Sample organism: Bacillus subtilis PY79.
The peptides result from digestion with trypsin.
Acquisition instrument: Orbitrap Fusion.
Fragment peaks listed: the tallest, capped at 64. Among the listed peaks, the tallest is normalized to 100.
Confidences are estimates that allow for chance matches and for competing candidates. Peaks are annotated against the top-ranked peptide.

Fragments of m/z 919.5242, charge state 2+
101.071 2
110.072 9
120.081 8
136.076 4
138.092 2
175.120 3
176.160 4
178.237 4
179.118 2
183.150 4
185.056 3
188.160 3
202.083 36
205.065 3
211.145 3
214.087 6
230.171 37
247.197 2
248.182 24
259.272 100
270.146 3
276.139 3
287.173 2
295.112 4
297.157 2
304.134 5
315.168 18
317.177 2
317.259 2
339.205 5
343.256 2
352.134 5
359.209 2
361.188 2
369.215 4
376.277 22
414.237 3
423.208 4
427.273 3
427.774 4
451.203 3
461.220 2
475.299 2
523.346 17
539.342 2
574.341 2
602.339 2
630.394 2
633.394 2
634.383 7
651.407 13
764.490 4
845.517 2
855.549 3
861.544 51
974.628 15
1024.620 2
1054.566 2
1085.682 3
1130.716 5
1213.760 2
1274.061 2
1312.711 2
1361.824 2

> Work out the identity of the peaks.
  101.071 immonium Q
  120.081 immonium F
  183.150 int. LP-CO
  185.056 b2-NH3+
  202.083 b2+
  205.065 int. M(ox)G
  211.145 int. LP
  230.171 tag ion
  287.173 a3+
  295.112 int. FM(ox)
  297.157 b3-H2O+
  304.134 int. M(ox)GV
  315.168 b3+
  339.205 int. PLQ
  352.134 int. FM(ox)G
  376.277 y1+
  414.237 b4+
  451.203 int. VFM(ox)G
  523.346 y2+
  633.394 y3-H2O+
  634.383 y3-NH3+
  651.407 y3+
  764.490 y4+
  861.544 y5+
  974.628 y6+
  1130.716 y8+
  1213.760 y9-CH4SO+

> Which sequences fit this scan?
SNLVFM(ox)GVLPLQFK(tmt) - 0.99

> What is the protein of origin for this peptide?
Aconitate hydratase A (citB, P09339), residues 820 to 833.

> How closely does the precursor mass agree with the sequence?
The calculated value is m/z 919.5260, and the resulting error is -2.0 ppm.

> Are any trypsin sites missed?
No.

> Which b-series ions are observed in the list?
b2, b3 and b4.